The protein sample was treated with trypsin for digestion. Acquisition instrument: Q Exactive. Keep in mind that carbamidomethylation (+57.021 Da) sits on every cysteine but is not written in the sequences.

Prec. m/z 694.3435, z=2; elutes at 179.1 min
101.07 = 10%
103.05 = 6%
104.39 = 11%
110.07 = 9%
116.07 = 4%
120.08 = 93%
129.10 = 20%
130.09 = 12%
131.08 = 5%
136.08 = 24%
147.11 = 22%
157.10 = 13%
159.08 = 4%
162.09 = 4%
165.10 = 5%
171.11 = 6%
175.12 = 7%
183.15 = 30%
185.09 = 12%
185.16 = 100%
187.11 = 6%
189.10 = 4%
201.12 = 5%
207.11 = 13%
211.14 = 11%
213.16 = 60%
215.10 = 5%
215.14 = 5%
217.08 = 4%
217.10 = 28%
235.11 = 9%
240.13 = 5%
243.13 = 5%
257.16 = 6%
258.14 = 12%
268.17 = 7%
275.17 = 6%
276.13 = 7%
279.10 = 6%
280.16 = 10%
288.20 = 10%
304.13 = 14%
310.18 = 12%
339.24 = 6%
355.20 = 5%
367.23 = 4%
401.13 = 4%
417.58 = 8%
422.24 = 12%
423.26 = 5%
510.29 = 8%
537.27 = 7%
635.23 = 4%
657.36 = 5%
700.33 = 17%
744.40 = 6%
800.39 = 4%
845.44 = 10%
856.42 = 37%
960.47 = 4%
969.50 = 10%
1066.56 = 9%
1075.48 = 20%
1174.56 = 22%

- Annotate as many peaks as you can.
  120.08 immonium F, 856.42 y7, 217.10 b2-H2O, 136.08 immonium Y, 147.11 y1, 129.10 y1-H2O, 700.33 y5, 304.13 b3-H2O, 207.11 a2, 422.24 y3, 258.14 y2-NH3, 130.09 y1-NH3, 969.50 y8, 101.07 immonium Q, 1066.56 y9, 235.11 b2, 268.17 int. PLG, 537.27 y4, 257.16 y2-H2O, 275.17 y2, 355.20 int. SPLG, 367.23 int. PLGV

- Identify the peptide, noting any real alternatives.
  FSSPLGVYDFQK, fairly high
Likely co-fragmented peptide: VLVDDTSFSLYK, 2+, precursor 693.86. Ions: 213.16 b2, 310.18 y2, 423.26 y3, 510.29 y4, 657.36 y5, 744.40 y6, 845.44 y7, 960.47 y8, 1174.56 y10